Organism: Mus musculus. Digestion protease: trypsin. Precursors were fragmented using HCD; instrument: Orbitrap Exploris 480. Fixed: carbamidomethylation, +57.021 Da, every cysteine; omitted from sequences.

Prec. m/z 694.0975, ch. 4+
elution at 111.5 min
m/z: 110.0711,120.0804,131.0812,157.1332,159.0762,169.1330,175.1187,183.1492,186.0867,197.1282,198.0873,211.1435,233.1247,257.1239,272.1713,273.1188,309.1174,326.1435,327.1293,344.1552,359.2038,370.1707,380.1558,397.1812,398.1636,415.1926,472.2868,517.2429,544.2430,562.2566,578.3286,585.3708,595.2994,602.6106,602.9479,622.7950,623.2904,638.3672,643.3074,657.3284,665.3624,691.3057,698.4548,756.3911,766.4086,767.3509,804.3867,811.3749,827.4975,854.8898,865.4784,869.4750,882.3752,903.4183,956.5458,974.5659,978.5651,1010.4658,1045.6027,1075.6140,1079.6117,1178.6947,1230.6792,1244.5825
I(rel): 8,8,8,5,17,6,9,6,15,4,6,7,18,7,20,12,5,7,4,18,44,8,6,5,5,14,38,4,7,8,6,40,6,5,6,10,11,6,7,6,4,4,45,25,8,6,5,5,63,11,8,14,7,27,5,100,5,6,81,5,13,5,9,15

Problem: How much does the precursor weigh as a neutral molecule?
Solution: It comes to 2772.361 Da, via (m/z − 1.00728) × 4.

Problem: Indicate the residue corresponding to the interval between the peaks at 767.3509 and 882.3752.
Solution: The spacing comes out at 115.0243. That corresponds to aspartate (D), residue mass 115.0269.

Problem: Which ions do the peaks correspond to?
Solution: 110.0711 = H immonium; 120.0804 = F immonium; 175.1187 = y1; 183.1492 = a2; 211.1435 = b2; 595.2994 = y4; 602.6106 = y15^3; 602.9479 = y15^3+i; 622.7950 = y10^2; 657.3284 = b6; 756.3911 = b7; 767.3509 = y6; 811.3749 = y13^2; 854.8898 = y14^2; 869.4750 = b8; 882.3752 = y7; 903.4183 = y15^2; 1010.4658 = y8; 1244.5825 = y10

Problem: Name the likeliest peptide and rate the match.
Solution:
* LPPGEYVLVPSTFEPHKDGDFCIR 99%
Probably co-isolated: ASGQAFELILSPR (2+), giving 159.0762 = b2; 272.1713 = y2; 344.1552 = b4; 359.2038 = y3; 415.1926 = b5; 472.2868 = y4; 585.3708 = y5; 691.3057 = b7; 698.4548 = y6; 804.3867 = b8; 827.4975 = y7; 974.5659 = y8; 1045.6027 = y9; 1230.6792 = y11